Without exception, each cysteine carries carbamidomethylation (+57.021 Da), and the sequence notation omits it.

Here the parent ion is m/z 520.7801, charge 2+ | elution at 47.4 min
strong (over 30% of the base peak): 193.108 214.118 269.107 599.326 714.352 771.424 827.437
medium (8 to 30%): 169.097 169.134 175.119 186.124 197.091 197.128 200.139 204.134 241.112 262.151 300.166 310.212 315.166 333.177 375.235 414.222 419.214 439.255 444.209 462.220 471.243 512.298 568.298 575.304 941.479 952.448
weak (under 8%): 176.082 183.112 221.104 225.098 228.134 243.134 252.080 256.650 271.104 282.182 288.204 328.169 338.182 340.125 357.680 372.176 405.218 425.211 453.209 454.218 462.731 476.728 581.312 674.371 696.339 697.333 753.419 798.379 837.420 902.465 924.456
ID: VNLDSHISR (90%)
Modifications: none
Theoretical neutral mass: 1039.5411 Da
Mass error: +4.4 ppm
Share of listed intensity explained: 45%
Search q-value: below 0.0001
Source protein: Cobaltochelatase subunit CobS (SPO2853, Q5LPJ5)
Location: 95-103
Protein's organism: Ruegeria pomeroyi
Precursor neutral mass: 1039.546 Da
Order not shown by the fragments: none
Annotation: 714.352 [y(6)], 599.326 [y(5)], 214.118 [b(2)], 827.437 [y(7)], 941.479 [y(8)], 262.151 [y(2)], 200.139 [internal NL-CO], 375.235 [y(3)], 512.298 [y(4)], 471.243 [y(8)++], 175.119 [y(1)], 414.222 [y(7)++], 197.091 [b(2)-NH3], 186.124 [a(2)], 300.166 [y(5)++], 357.680 [y(6)++], 228.134 [internal NL], 225.098 [internal SH], 462.731 [y(8)-NH3++], 256.650 [y(4)++], 453.209 [internal LDSH], 338.182 [internal SHI], 697.333 [y(6)-NH3], 924.456 [y(8)-NH3], 340.125 [internal DSH], 425.211 [internal SHIS], 405.218 [y(7)-H2O++], 696.339 [y(6)-H2O], 581.312 [y(5)-H2O]
Probably mixed in: HMPVIEEGK [z=2] - 204.134 [y(2)], 269.107 [b(2)], 333.177 [y(3)], 462.220 [y(4)], 575.304 [y(5)], 674.371 [y(6)], 771.424 [y(7)], 902.465 [y(8)]

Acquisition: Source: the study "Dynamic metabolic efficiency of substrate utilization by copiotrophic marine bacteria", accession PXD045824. The study covers Alteromonas macleodii and Ruegeria pomeroyi DSS-3. Sample conditions: strain: DSS-3; material: cells; medium: acetate. Digest: trypsin. Which instrument? Orbitrap Fusion.